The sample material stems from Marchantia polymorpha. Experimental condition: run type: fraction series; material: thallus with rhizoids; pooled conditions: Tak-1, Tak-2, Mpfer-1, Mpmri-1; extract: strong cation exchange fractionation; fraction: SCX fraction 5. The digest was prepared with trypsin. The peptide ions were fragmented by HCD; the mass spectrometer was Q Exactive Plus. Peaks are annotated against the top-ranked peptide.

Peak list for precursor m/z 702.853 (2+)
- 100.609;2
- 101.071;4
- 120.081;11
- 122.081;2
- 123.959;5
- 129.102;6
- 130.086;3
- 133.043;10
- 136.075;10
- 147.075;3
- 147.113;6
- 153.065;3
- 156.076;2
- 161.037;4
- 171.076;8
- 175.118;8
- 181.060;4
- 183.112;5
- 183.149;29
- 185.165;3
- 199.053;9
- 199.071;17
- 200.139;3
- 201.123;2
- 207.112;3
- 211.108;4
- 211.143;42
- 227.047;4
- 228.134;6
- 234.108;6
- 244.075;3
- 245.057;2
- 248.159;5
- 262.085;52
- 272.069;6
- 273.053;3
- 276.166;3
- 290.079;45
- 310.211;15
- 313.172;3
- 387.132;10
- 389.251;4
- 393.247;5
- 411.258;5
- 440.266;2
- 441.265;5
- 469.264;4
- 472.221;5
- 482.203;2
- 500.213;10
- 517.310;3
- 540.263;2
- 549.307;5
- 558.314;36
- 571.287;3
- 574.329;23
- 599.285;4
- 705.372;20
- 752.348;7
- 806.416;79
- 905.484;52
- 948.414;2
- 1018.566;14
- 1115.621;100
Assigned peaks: 175.118 (y1); 276.166 (y2); 389.251 (y3); 517.310 (y4); 574.329 (y5); 705.372 (y6); 806.416 (y7); 905.484 (y8); 1018.566 (y9); 1115.621 (y10); 558.314 (y10++); 290.079 (b2); 387.132 (b3); 500.213 (b4); 599.285 (b5); 549.307 (y10-H2O++); 272.069 (b2-H2O); 482.203 (b4-H2O); 133.043 (a1); 262.085 (a2); 472.221 (a4); 571.287 (a5); 183.112 (VT-H2O internal); 183.149 (PL-CO internal); 201.123 (VT internal); 211.143 (PL internal); 310.211 (PLV internal); 411.258 (PLVT internal); 101.071 (immonium Q)
Best match: C[Carbamidomethyl]EPLVTMGQITR
Match confidence: 99%
Calculated monoisotopic mass: 1403.6901 Da
Intensity explained: 78%
Backbone bonds with an ion: 10 of 11
Protein match: Delta(24)-sterol reductase (AXG93_3544s1030, A0A176VRE0)
Protein positions: 129-140
Precursor neutral mass: 1403.691 Da